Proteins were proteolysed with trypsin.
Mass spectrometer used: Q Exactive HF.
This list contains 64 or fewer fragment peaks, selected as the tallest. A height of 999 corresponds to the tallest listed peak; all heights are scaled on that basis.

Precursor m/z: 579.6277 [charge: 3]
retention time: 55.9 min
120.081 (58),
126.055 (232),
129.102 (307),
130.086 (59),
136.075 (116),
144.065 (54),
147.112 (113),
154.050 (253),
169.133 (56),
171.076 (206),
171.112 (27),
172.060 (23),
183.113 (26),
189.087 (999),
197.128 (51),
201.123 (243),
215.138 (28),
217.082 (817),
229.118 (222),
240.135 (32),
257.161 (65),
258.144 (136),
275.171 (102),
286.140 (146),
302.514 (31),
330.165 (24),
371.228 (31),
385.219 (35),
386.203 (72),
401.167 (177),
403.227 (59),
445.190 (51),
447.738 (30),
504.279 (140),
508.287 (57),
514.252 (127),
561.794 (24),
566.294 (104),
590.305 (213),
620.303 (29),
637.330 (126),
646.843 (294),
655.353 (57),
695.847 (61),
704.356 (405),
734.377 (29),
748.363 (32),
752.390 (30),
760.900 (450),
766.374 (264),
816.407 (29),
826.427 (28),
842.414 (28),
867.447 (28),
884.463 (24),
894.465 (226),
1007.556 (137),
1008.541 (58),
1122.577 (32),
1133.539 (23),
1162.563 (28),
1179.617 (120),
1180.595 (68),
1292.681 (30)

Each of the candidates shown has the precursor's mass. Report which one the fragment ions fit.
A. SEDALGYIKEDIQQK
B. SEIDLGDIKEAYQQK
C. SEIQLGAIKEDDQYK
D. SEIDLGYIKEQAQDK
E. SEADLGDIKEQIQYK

B: SEIDLGDIKEAYQQK.

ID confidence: 0.99
What each peak is: 147.112: y1, 275.171: y2, 403.227: y3, 566.294: y4, 637.330: y5, 766.374: y6, 894.465: y7, 447.738: y7++, 1007.556: y8, 504.279: y8++, 1122.577: y9, 561.794: y9++, 590.305: y10++, 1292.681: y11, 646.843: y11++, 704.356: y12++, 760.900: y13++, 217.082: b2, 330.165: b3, 445.190: b4, 129.102: y1-H2O, 130.086: y1-NH3, 257.161: y2-H2O, 258.144: y2-NH3, 385.219: y3-H2O, 386.203: y3-NH3, 620.303: y5-NH3, 748.363: y6-H2O, 1162.563: y10-NH3, 695.847: y12-NH3++, 752.390: y13-NH3++, 816.407: y14-H2O++, 189.087: a2, 171.112: internal LG, 201.123: internal ID-CO, 229.118: internal ID, 286.140: internal DLG, 371.228: internal IKE, 401.167: internal DLGD, 136.075: Imm-Y